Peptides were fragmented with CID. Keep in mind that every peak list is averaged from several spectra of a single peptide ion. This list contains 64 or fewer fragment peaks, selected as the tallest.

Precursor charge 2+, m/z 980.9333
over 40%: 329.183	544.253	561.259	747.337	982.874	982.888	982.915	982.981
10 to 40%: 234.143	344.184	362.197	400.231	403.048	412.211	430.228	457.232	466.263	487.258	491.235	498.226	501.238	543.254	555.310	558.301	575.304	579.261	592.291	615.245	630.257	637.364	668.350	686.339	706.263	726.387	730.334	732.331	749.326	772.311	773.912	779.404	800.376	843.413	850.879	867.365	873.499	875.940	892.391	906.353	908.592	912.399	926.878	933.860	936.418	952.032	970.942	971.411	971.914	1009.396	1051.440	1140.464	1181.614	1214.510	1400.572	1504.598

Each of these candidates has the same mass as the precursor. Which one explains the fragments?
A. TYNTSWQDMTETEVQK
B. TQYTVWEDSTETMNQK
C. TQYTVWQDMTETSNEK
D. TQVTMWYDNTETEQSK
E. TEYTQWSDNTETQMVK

The answer is D. Matched b and y fragment ions: 0 for A, 0 for B, 0 for C, 12 for D and 0 for E.

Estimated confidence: 99%
Peaks accounted for:
y2	234.14
b3	329.18
y3-H2O	344.18
y3	362.20
b4-H2O	412.21
b4	430.23
y4	491.24
b5-H2O	543.25
b5-NH3	544.25
b5	561.26
y5	592.29
b6-NH3	730.33
b6	747.34
b7-H2O	892.39
y8	936.42
p-H2O++	971.91
y9	1051.44
y10	1214.51
y11	1400.57